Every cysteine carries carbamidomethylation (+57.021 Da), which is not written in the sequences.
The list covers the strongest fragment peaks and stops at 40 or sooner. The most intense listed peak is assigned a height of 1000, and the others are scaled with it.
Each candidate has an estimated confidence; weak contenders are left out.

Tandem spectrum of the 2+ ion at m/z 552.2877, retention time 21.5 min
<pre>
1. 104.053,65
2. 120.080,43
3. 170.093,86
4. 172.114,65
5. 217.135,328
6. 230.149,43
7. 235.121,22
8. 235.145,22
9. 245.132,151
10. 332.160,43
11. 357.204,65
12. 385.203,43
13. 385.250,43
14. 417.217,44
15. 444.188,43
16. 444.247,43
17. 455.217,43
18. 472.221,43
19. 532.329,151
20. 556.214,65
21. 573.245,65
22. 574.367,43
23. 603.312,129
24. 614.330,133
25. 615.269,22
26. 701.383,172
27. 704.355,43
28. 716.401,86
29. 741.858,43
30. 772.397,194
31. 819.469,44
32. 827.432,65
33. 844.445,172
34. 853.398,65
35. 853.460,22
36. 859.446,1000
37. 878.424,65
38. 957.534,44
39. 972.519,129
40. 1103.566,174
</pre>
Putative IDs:
#1 MISASGWVPR (99%)
Mods: none | Precursor mass error: +1.4 ppm | Intensity explained: 58% | Backbone bonds with an ion: 5 of 9 | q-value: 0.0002 | Precursor neutral mass: 1102.561 Da | Residues the ladder does not order: G6-R10
Peak labels: 104.05 [imm M], 217.14 [a2], 245.13 [b2], 332.16 [b3], 472.22 [b5-H2O], 614.33 [y5], 701.38 [y6], 772.40 [y7], 859.45 [y8], 972.52 [y9], 1103.57 [precursor]

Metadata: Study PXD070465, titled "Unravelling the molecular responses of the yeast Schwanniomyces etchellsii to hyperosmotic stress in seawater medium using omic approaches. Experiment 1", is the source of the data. Peptides were generated by digestion with trypsin. The data come from TripleTOF 6600+.